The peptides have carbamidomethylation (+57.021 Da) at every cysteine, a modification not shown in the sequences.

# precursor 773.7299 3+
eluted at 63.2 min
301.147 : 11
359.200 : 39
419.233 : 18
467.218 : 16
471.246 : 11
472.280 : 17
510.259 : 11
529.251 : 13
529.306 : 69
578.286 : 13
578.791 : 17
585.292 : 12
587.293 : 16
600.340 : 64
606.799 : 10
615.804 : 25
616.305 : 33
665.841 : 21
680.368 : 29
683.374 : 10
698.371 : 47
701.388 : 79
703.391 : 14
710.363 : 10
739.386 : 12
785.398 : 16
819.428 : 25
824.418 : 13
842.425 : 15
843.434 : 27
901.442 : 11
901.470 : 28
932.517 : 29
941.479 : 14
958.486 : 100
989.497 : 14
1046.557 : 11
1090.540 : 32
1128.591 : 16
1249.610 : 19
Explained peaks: 359.200 is y3 +PSR; 472.280 is y4 +L; 529.306 is y5 +G; 600.340 is y6 +A; 701.388 is y7 +T; 901.470 is y9 +EA; 958.486 is y10 +G; 1128.591 is y12 +GL; 665.841 is y14(2+) +TT; 739.386 is y15(2+) +F; 301.147 is b3 +TQA; 585.292 is b7; 698.371 is b8 +I; 785.398 is b9 +S; 842.425 is b10 +G; 989.497 is b11 +F; 1090.540 is b12 +T; 683.374 is y7-H2O; 606.799 is y13-NH3(2+); 510.259 is b6-H2O; 680.368 is b8-H2O; 824.418 is b10-H2O
First choice: TQAGGLGISGFTTGLGEATAGLPSR
Certainty: high, 99%
Mods: none
Formula: C99H163N29O35
Bonds covered: 15 of 24
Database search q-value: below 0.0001
Observed mass: 2318.168 Da
Residues whose order the peaks leave open: T1-A3, G4-G7, G14-L15, E17-A18, P23-R25

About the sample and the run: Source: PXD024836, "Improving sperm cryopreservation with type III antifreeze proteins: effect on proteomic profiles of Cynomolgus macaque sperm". The study asks how antifreeze protein III (AFP III) protects cynomolgus macaque sperm during cryopreservation. Sperm proteomes of three groups were compared: fresh sperm, sperm frozen-thawed without AFP III, and sperm frozen-thawed with 0.1 µg/ml AFP III. Sample details: organism: Macaca fascicularis; material: sperm. Protease for the digest: trypsin. Instrument = timsTOF Pro.